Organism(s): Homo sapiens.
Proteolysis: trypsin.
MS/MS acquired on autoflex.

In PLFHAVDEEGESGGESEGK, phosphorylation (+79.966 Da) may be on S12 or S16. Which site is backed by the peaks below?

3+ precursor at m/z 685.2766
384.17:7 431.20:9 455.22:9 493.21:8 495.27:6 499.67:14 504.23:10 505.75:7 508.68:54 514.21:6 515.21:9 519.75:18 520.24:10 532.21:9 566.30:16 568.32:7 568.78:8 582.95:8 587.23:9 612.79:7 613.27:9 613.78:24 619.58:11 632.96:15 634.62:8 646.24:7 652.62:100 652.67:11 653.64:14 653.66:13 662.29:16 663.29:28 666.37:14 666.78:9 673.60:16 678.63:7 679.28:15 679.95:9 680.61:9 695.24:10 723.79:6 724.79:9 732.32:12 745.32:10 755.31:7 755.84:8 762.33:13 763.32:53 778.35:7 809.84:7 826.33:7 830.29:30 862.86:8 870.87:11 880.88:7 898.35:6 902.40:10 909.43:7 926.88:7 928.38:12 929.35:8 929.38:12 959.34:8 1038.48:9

Looking at y7 at 663.29 and b13^2 at 724.79, the match is with S12, not with S16. Modified at S12: PLFHAVDEEGES[+79.9663]GGESEGK.

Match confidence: probable, 95%
Interpreted peaks:
663.29 → y7
830.29 → y8
959.34 → y9
508.68 → y10^2
695.24 → y13^2
495.27 → b4
566.30 → b5
909.43 → b8
455.22 → b8^2
1038.48 → b9
519.75 → b9^2
612.79 → b11^2
724.79 → b13^2
532.21 → y5-NH3
732.32 → y8-H3PO4
499.67 → y10-H2O^2
646.24 → y13-H3PO4^2
652.62 → parent-H3PO4^3
679.28 → parent-H2O^3